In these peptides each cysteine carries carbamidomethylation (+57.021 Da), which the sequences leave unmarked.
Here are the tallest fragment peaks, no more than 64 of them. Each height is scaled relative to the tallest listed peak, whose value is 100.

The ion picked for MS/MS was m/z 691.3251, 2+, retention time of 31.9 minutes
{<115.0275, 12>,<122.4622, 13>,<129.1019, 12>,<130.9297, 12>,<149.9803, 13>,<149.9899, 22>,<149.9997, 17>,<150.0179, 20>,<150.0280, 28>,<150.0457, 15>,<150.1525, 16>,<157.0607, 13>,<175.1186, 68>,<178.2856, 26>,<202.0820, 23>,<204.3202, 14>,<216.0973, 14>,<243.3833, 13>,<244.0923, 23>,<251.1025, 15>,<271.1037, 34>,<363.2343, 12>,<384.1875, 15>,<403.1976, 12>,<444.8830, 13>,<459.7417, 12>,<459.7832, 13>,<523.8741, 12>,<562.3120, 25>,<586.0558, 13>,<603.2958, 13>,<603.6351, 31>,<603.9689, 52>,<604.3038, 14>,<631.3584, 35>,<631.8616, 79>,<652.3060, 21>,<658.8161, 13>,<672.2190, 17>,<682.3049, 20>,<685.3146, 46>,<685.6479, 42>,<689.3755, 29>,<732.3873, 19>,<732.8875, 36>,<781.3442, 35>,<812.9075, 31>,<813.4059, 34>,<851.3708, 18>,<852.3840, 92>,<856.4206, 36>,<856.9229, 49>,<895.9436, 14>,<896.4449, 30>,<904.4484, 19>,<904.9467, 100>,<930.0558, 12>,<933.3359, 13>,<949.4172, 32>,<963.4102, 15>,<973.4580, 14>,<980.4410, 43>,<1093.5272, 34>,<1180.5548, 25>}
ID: NSSLQAESDFQR, high, 90%
Chemical formula: C56H88N18O23
Theoretical neutral mass: 1380.6270 Da
Error: +6.3 ppm
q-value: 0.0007
Order not fixed by the main ion series: N1-S2, S8-Q11
Identified fragments: y1 175.1186, b2 202.0820, b3-H2O 271.1037, b4-H2O 384.1875, y5 652.3060, y6 781.3442, y7 852.3840, y8-NH3 963.4102, y8 980.4410, y9 1093.5272, y10 1180.5548

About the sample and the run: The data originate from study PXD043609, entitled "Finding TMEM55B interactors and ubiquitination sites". The biological material was derived from Homo sapiens. Experimental condition: strain: U2OS; material: cells; genotype: overexpression of TMEM55B-GFP; extract: GFP immunoprecipitation, gel bands. The sample was digested using trypsin. Spectra were acquired by HCD fragmentation; the instrument was Orbitrap Fusion Lumos.